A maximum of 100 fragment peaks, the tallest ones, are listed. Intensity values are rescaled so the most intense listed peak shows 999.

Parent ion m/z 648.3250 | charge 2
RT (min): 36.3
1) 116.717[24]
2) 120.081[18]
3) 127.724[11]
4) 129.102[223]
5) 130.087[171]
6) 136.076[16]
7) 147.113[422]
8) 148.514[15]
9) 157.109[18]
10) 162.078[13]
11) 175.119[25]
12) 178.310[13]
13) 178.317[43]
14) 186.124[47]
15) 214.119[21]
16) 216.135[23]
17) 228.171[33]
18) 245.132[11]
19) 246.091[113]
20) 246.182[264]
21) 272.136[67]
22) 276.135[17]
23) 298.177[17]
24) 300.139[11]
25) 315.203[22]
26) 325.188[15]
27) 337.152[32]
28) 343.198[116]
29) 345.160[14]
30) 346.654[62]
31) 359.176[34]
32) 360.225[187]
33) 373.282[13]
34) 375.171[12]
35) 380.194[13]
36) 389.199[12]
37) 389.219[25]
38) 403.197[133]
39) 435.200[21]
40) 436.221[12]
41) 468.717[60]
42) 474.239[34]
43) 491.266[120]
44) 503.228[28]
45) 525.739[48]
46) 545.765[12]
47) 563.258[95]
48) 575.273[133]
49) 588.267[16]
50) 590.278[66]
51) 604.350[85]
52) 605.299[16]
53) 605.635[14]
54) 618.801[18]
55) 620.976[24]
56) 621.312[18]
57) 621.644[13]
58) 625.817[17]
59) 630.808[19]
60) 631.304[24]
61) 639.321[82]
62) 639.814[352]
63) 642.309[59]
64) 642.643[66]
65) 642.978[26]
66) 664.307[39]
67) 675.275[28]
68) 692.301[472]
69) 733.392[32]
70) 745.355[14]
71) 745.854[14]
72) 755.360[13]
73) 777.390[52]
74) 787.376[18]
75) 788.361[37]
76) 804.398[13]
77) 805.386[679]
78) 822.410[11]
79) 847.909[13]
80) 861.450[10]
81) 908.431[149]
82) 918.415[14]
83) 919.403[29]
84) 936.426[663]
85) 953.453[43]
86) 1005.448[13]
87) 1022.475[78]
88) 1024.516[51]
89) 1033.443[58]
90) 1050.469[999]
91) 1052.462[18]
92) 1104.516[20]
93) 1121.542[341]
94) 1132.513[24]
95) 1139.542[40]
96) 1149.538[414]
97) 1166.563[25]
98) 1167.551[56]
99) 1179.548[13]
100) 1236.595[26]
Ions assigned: 129.102 y1-H2O, 130.087 y1-NH3, 136.076 Imm-Y, 147.113 y1, 186.124 int. NV-CO, 214.119 int. NV, 228.171 y2-H2O, 245.132 int. LM, 246.091 int. MN, 246.182 y2, 272.136 b2, 343.198 y3-NH3, 345.160 int. MNV, 346.654 b5²⁺, 359.176 int. LMN, 360.225 y3, 403.197 b6²⁺, 435.200 b3, 468.717 b7²⁺, 474.239 y4-NH3, 491.266 y4, 525.739 b8²⁺, 563.258 b4, 575.273 b9²⁺, 604.350 y5, 639.321 parent-H2O²⁺, 639.814 parent-NH3²⁺, 664.307 a5, 675.275 b5-NH3, 692.301 b5, 733.392 y6, 777.390 a6, 787.376 b6-H2O, 788.361 b6-NH3, 805.386 b6, 861.450 y7, 908.431 a7, 918.415 b7-H2O, 919.403 b7-NH3, 936.426 b7, 1022.475 a8, 1024.516 y8, 1033.443 b8-NH3, 1050.469 b8, 1121.542 y9-H2O, 1132.513 b9-NH3, 1139.542 y9, 1149.538 b9
Candidate peptides:
1. RDYQELMNVK (prob. 99%)
Theoretical neutral mass: 1294.6340 Da; Precursor mass error: +1.1 ppm; Backbone bonds with an ion: 9 of 9; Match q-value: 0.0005; Observed mass: 1294.635 Da; Cleavage: one end was not made by the enzyme; Order taken from the database: none

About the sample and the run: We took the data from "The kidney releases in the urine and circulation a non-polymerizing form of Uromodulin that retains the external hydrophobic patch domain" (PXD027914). This sample is of Homo sapiens origin. Sample conditions: method: Orbitrap Fusion Lumos, trypsin digest, EThcD. Proteolytic enzyme: trypsin. Ions fragmented via HCD.